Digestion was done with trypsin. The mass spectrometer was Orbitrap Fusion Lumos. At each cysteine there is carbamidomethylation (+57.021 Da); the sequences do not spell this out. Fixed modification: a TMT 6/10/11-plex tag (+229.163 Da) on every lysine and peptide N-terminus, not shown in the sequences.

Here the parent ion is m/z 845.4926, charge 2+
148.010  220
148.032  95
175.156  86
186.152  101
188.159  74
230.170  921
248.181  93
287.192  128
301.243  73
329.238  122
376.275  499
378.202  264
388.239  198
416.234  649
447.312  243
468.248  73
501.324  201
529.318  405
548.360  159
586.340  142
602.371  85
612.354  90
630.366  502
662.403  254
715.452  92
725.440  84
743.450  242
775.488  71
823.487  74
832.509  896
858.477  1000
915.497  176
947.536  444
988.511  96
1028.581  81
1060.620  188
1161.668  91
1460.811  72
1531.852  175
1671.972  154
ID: GELTLDGINTAK
Certainty: near certain, 99%
Modifications: only the fixed ones
Formula: C68[13C]8H130N16[15N]2O24
Theoretical neutral mass: 1688.9714 Da
Intensity explained: 80%
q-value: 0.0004
Observed mass: 1688.971 Da
Stretches of unproven order: none
Peaks accounted for:
148.010  220 [none]
148.032  95 [none]
175.156  86 [none]
186.152  101 [none]
188.159  74 [none]
230.170  921 [tag ion]
248.181  93 [none]
287.192  128 [b1]
301.243  73 [none]
329.238  122 [none]
376.275  499 [y1]
378.202  264 [none]
388.239  198 [a2]
416.234  649 [b2]
447.312  243 [y2]
468.248  73 [none]
501.324  201 [a3]
529.318  405 [b3]
548.360  159 [y3]
586.340  142 [none]
602.371  85 [a4]
612.354  90 [b4-H2O]
630.366  502 [b4]
662.403  254 [y4]
715.452  92 [a5]
725.440  84 [b5-H2O]
743.450  242 [b5]
775.488  71 [y5]
823.487  74 [none]
832.509  896 [y6]
858.477  1000 [b6]
915.497  176 [b7]
947.536  444 [y7]
988.511  96 [none]
1028.581  81 [b8]
1060.620  188 [y8]
1161.668  91 [y9]
1460.811  72 [none]
1531.852  175 [none]
1671.972  154 [none]